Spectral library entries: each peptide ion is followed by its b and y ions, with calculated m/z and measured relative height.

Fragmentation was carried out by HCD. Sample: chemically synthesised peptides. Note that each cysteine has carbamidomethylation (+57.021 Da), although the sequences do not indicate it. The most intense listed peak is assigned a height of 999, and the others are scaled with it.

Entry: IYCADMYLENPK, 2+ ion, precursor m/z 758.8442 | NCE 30
1240.534/999 (y10)
1080.503/889 (y9)
1009.466/739 (y8)
763.398/470 (y6)
277.155/380 (b2)
894.439/380 (y7)
600.335/370 (y5)
358.208/360 (y3)
244.166/330 (y2)
487.251/250 (y4)
437.185/230 (b3)
1403.597/150 (y11)
620.770/110 (y10++)
754.290/80 (b6)
147.113/60 (y1)
623.249/60 (b5)
702.302/40 (y11++)

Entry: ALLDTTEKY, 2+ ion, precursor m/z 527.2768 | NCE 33
869.425/999 (y7)
185.128/719 (b2)
756.341/679 (y6)
310.176/440 (y2)
641.314/380 (y5)
182.081/170 (y1)
540.266/170 (y4)
439.219/130 (y3)
982.509/50 (y8)
298.213/40 (b3)
435.216/20 (y7++)

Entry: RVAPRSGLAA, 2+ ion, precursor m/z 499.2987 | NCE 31
841.489/999 (y9)
742.421/880 (y8)
454.775/592 (b9++)
161.092/579 (y2)
671.383/434 (y7)
290.688/421 (b5++)
327.214/210 (b3)
419.256/210 (b8++)
334.204/105 (b6++)
362.714/79 (b7++)
256.177/66 (b2)
724.421/39 (b7)

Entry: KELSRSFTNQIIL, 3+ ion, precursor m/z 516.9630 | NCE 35
596.309/999 (b10++)
532.280/340 (b9++)
132.102/330 (y1)
245.186/250 (y2)
652.852/160 (b11++)
475.259/100 (b8++)
1063.553/80 (b9)
424.735/70 (b7++)
1191.612/60 (b10)
258.145/20 (b2)
371.229/20 (b3)
949.510/20 (b8)
614.362/10 (b5)
709.394/10 (b12++)
848.462/10 (b7)

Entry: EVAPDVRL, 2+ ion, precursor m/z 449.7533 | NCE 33
387.271/999 (y3)
300.179/819 (y5++)
599.351/779 (y5)
670.388/500 (y6)
502.298/390 (y4)
229.118/180 (b2)
288.203/50 (y2)
335.698/40 (y6++)
769.457/20 (y7)

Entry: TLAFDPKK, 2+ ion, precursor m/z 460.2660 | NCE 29
705.393/999 (y6)
372.261/709 (y3)
215.139/400 (b2)
634.356/180 (y5)
286.176/80 (b3)
487.287/70 (y4)
818.477/60 (y7)
147.113/50 (y1)
409.742/40 (y7++)
275.208/30 (y2)
353.200/30 (y6++)

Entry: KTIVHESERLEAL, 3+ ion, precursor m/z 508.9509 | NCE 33
542.275/999 (y9++)
698.875/709 (y12++)
132.102/639 (y1)
817.441/549 (y7)
946.484/490 (y8)
591.809/420 (y10++)
203.139/280 (y2)
661.857/270 (b11++)
290.184/260 (b5++)
648.351/230 (y11++)
697.375/220 (b12++)
1083.543/210 (y9)
442.302/200 (b4)
579.361/140 (b5)
354.706/100 (b6++)
730.409/100 (y6)
601.367/80 (y5)
1182.611/70 (y10)
230.150/50 (b2)
540.793/50 (b9++)
343.234/30 (b3)
398.222/20 (b7++)
462.743/20 (b8++)
924.479/20 (b8)

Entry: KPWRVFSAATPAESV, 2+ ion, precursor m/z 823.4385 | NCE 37
502.251/999 (y5)
1144.626/806 (b10)
205.118/709 (y2)
1043.578/596 (b9)
522.293/564 (b9++)
972.541/467 (b8)
118.086/435 (y1)
572.817/322 (b10++)
486.774/258 (b8++)
621.343/210 (b11++)
226.155/177 (b2)
568.335/177 (b4)
334.161/161 (y3)
1441.759/161 (b13)
814.472/145 (b6)
901.504/145 (b7)
1312.716/145 (b12)
656.862/129 (b12++)
667.404/113 (b5)

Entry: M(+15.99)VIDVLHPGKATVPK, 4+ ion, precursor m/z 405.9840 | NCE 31
244.166/999 (y2)
399.248/679 (y8++)
631.367/340 (y12++)
797.488/300 (y8)
147.113/220 (y1)
467.777/210 (y9++)
524.319/140 (y10++)
343.234/110 (y3)
573.853/110 (y11++)
515.319/90 (y5)
700.435/90 (y7)
247.111/80 (b2)
312.187/80 (y9+++)
444.282/80 (y4)
421.247/60 (y12+++)
475.222/60 (b4)
360.195/40 (b3)
266.501/30 (y8+++)
382.905/30 (y11+++)
643.414/30 (y6)
687.375/30 (b6)
215.143/20 (y6+++)
322.211/20 (y6++)
349.882/20 (y10+++)
350.721/20 (y7++)
458.942/20 (y13+++)
687.909/20 (y13++)
934.547/20 (y9)
122.586/10 (y2++)
222.644/10 (y4++)
258.163/10 (y5++)

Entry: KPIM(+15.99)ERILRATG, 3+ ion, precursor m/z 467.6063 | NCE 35
636.858/999 (y11++)
588.332/143 (y10++)
531.790/54 (y9++)
393.751/36 (y7++)
630.393/36 (y6)
458.272/18 (y8++)

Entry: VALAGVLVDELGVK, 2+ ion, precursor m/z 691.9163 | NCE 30
1028.599/999 (y10)
872.509/959 (y8)
1099.636/659 (y11)
284.197/579 (b3)
171.113/519 (b2)
759.425/480 (y7)
660.356/260 (y6)
971.577/240 (y9)
412.255/220 (b5)
1212.720/170 (y12)
355.234/140 (b4)
511.324/140 (b6)
303.203/130 (y3)
545.329/110 (y5)
416.287/100 (y4)
147.113/80 (y1)
624.408/50 (b7)
1283.757/40 (y13)
246.181/20 (y2)
606.864/20 (y12++)
967.546/20 (b10)
436.758/10 (y8++)
550.322/10 (y11++)

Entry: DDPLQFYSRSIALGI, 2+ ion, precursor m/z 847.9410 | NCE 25
697.341/999 (b12++)
1126.625/569 (y10)
1393.675/569 (b12)
302.207/390 (y3)
1322.638/340 (b11)
732.914/330 (y13++)
189.123/310 (y2)
605.280/300 (b10++)
979.557/300 (y9)
328.114/290 (b3)
1254.684/290 (y11)
816.494/220 (y8)
373.245/200 (y4)
569.257/200 (b5)
661.822/200 (b11++)
753.883/200 (b13++)
441.198/170 (b4)
782.394/120 (b14++)
1209.553/120 (b10)
561.764/110 (b9++)
1122.521/90 (b9)
132.102/80 (y1)
1506.759/70 (b13)
879.388/60 (b7)
729.462/50 (y7)
1563.780/50 (b14)

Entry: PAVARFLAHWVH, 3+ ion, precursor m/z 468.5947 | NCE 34
156.077/999 (y1)
826.493/210 (b8)
255.145/180 (y2)
482.280/150 (b9++)
653.862/140 (y11++)
169.097/120 (b2)
963.552/120 (b9)
618.343/70 (y10++)
441.224/60 (y3)
575.319/50 (b10++)
289.645/30 (y4++)
568.809/30 (y9++)
578.283/30 (y4)
755.456/30 (b7)
248.156/20 (b5++)
413.750/20 (b8++)
624.854/20 (b11++)
642.372/20 (b6)
649.320/20 (y5)
268.166/10 (b3)
321.690/10 (b6++)
378.232/10 (b7++)
495.304/10 (b5)